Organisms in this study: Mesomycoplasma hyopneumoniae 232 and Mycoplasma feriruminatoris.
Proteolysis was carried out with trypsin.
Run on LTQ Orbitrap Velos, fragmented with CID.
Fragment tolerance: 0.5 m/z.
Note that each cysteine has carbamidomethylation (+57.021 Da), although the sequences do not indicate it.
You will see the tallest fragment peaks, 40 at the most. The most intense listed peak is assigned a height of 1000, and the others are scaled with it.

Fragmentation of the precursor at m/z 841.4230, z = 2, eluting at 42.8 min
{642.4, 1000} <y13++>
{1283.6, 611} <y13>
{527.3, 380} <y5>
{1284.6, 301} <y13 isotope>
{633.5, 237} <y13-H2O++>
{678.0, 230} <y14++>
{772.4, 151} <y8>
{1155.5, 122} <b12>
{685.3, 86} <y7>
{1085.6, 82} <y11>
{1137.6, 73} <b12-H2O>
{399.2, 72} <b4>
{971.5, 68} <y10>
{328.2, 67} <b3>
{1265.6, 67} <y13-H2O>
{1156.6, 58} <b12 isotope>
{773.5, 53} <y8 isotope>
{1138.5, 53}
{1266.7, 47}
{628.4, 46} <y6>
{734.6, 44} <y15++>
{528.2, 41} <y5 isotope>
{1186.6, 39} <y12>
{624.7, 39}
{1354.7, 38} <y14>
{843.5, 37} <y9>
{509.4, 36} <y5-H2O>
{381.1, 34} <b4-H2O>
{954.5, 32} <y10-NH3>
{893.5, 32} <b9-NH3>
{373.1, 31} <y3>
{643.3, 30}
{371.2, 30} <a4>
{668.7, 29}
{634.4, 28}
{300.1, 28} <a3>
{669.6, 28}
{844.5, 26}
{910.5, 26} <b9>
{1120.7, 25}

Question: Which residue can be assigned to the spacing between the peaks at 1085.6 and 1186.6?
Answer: They sit 101.0 apart, and that matches threonine (T) (residue mass 101.0).

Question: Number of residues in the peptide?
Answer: Residues: 17.

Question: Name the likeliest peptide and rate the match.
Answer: VDLAPTNQASGTPGPEK
Estimated probability: 99%
Also possible: none close

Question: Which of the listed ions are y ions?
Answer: y3, y5, y6, y7, y8, y9, y10, y11, y12, y13, y14 and y15.

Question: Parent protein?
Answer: DUF1410 domain-containing protein (mhp447, Q600K8, Mesomycoplasma hyopneumoniae), residues 691 to 707.

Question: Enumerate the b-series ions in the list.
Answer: b3, b4, b9 and b12.

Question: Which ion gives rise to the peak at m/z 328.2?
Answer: m/z 328.2 = b3; the first 3 residues (VDL), charge 1+.